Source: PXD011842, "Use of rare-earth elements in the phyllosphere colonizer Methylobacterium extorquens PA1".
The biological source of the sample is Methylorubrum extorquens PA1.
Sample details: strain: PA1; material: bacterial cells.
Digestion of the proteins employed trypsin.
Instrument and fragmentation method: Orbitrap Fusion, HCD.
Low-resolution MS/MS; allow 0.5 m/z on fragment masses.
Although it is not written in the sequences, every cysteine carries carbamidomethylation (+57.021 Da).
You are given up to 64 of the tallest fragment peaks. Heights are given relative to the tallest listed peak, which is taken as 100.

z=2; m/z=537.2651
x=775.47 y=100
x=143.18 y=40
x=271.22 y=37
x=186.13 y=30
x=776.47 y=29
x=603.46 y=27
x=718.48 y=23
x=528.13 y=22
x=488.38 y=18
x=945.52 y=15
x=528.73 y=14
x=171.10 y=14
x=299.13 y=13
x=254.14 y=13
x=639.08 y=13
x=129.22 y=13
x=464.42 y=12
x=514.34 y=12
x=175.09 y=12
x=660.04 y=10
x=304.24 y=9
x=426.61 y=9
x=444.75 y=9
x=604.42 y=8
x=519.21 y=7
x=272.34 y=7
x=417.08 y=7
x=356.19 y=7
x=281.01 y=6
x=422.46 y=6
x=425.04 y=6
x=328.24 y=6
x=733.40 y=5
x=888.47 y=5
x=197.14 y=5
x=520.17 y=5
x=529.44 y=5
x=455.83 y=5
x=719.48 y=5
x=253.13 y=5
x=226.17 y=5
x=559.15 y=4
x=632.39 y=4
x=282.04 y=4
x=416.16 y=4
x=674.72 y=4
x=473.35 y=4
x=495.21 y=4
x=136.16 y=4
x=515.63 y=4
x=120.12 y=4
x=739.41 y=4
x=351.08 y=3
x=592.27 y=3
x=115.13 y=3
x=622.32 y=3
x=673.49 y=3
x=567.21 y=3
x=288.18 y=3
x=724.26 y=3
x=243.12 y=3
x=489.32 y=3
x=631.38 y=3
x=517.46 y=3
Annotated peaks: {"129.22": "b2", "175.09": "y1", "186.13": "b3", "271.22": "a4", "299.13": "b4", "304.24": "y2", "328.24": "a5", "356.19": "b5", "444.75": "y8^2", "464.42": "y9-H2O^2", "473.35": "y9^2", "488.38": "y4", "489.32": "y4 M+1", "528.13": "p-H2O^2", "603.46": "y5", "604.42": "y5 M+1", "718.48": "y6", "719.48": "y6 M+1", "775.47": "y7", "776.47": "y7 M+1", "888.47": "y8", "945.52": "y9"}
Match: GAGLGDDAIER (confidence 0.99)
Theoretical neutral mass: 1072.5149 Da
Matched intensity: 60%
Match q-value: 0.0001
Protein: Histidine--tRNA ligase (hisS, A0AAX3WJ73)
Position in protein: 228-238
Order not fixed by the main ion series: G1-A2, A8-I9